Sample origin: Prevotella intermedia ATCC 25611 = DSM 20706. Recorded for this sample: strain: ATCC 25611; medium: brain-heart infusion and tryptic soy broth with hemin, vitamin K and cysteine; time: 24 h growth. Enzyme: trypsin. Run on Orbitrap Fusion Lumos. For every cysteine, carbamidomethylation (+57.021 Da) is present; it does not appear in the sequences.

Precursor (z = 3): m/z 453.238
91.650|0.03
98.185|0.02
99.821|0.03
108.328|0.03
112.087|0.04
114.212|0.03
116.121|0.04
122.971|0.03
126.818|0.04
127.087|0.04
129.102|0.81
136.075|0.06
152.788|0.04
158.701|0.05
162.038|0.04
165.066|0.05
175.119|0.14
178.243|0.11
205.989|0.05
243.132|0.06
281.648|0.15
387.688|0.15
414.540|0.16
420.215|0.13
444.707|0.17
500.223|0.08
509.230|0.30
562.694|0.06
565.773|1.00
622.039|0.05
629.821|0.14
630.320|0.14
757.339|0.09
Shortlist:
* VKIENPDACRR - very strong
Mods: only the fixed ones
Chemical formula: C55H96N20O18S
Bond coverage: 7 of 10
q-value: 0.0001
Protein: Phenylalanine--tRNA ligase beta subunit (pheT, A0A2A6EHW7)
Residues: 218-228
Taxon: Prevotella intermedia
Labelled peaks: [(565.773, "y9++"), (509.230, "y8++"), (444.707, "y7++"), (281.648, "y4++"), (387.688, "y6++"), (630.320, "y10++ M+1"), (175.119, "y1+"), (629.821, "y10++"), (420.215, "y10+++"), (757.339, "y6-NH3+"), (500.223, "y8-H2O++"), (243.132, "int. IE"), (112.087, "R-NH3 immonium")]